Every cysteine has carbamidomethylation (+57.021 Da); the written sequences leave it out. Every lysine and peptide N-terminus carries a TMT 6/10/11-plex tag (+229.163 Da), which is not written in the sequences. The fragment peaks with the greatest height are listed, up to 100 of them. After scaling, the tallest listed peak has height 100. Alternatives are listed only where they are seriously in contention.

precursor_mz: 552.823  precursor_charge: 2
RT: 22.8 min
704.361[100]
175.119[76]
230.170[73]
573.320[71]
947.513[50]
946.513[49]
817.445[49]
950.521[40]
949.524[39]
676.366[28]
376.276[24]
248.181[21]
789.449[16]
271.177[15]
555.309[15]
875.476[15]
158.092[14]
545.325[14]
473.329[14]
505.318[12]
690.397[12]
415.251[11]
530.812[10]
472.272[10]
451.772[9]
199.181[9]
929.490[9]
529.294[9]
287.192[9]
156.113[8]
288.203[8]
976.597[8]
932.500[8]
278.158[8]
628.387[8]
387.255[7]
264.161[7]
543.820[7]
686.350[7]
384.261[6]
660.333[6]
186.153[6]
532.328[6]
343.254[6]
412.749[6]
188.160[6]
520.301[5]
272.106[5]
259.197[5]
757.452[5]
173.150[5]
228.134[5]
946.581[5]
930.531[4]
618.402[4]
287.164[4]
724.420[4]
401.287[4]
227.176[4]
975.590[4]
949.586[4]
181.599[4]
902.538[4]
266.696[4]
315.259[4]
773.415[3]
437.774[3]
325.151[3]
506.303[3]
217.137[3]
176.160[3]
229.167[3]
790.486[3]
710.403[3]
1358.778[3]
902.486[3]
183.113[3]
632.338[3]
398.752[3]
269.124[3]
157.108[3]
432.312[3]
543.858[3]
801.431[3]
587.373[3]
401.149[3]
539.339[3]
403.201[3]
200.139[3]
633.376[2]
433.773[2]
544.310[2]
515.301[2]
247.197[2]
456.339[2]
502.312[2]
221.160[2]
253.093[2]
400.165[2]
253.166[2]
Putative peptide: GQGTMLLR (confident, 99%)
Modified residues: only the fixed ones
Explained intensity: 52%
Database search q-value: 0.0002
Source protein: Chondroitin sulfate proteoglycan 4 (Cspg4, Q00657)
Taxon: Rattus norvegicus
Residues the ladder does not order: none
Identified fragments:
ion	m/z
y1-H2O	157.11
y1-NH3	158.09
y1	175.12
intact tag	230.17
a1	259.20
y2-NH3	271.18
b1	287.19
y2	288.20
y3-NH3	384.26
a2	387.26
y3	401.29
int GTML	403.20
b2	415.25
b3	472.27
y4-NH3	515.30
y4	532.33
parent-H2O++	543.82
parent-NH3++	544.31
a4	545.33
b4-H2O	555.31
b4	573.32
y5	633.38
a5	676.37
b5-H2O	686.35
y6	690.40
b5	704.36
a6	789.45
y7-NH3	801.43
b6	817.45
a7	902.54
b7	930.53

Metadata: The sample was sourced from Rattus norvegicus. Conditions of this sample: material: whole brain. The proteins had been digested by trypsin. Instrument: Orbitrap Fusion (fragmentation by HCD).